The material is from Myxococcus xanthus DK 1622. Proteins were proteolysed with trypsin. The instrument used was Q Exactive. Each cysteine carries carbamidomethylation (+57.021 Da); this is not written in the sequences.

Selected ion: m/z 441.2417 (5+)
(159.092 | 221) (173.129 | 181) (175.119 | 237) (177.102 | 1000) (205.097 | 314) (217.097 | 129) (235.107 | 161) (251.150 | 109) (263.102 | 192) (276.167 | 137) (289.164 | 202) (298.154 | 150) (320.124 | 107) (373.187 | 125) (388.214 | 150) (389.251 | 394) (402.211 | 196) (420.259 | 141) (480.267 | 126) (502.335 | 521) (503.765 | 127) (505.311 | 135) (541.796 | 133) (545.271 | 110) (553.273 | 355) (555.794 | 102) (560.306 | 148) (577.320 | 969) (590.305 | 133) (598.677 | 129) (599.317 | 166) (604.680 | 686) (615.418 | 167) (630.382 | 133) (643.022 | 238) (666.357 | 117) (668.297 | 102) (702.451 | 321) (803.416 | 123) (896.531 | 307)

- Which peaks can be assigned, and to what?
  175.119 → y1
276.167 → y2
320.124 → GFD internal
389.251 → y3
420.259 → y7++
502.335 → y4
505.311 → y9++
553.273 → PSRPD internal
604.680 → y16+++
615.418 → y5
630.382 → y11++
666.357 → PSRPDL internal
702.451 → y6
896.531 → y8

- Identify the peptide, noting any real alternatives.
  AGFDPSRPDLHLGHSLLLTR (confidence 0.99)

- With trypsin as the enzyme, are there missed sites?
  Missed cleavages: none.

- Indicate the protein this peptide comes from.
  Tyrosine--tRNA ligase (tyrS, Q1D838), residues 49 to 68.

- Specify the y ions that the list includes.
  y1, y2, y3, y4, y5, y6, y7, y8, y9, y11 and y16.

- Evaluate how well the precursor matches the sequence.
  That is an error of +0.7 ppm, since the calculated m/z is 441.2414.